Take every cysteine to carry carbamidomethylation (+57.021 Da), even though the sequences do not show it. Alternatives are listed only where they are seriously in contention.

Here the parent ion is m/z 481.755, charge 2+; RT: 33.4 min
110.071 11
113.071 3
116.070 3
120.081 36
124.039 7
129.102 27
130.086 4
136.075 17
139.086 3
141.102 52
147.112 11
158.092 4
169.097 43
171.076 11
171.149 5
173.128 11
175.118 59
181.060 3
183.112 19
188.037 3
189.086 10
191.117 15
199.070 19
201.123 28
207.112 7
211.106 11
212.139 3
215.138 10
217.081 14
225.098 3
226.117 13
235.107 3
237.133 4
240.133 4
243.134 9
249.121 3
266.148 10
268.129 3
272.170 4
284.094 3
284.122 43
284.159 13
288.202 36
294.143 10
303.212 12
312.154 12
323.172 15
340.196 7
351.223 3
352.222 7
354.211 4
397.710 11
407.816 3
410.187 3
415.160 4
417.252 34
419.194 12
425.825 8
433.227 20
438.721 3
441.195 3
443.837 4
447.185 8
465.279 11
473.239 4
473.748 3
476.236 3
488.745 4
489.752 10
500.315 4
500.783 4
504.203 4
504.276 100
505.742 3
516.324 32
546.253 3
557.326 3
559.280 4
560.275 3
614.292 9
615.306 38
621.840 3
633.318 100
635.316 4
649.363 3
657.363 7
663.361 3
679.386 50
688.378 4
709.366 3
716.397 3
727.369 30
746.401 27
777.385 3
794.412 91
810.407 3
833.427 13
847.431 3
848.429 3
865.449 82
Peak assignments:
- 136.08: imm. Y
- 141.10: a2
- 158.09: y1-NH3
- 169.10: b2
- 175.12: y1
- 243.13: int(EL)
- 284.12: b3
- 288.20: y2
- 340.20: y5^2+
- 397.71: y6^2+
- 417.25: y3
- 419.19: a4
- 433.23: y7^2+
- 447.19: b4
- 473.24: precursor-NH3^2+
- 516.32: y4
- 546.25: b5
- 679.39: y5
- 777.39: y6-NH3
- 794.41: y6
- 847.43: y7-H2O
- 848.43: y7-NH3
- 865.45: y7
Candidate: PAN[+0.9840]YVELR (confidence 90%)
Modified residues: deamidation on N3; Chemical formula: C43H67N11O14; Calculated monoisotopic mass: 961.4869 Da; Protein match: Src substrate cortactin (CTTN, Q14247); Location: 542-549; Species: Homo sapiens; Measured neutral mass: 961.495 Da; Order not shown by the fragments: none

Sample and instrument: Sample organism: Homo sapiens. The fragments were produced by HCD.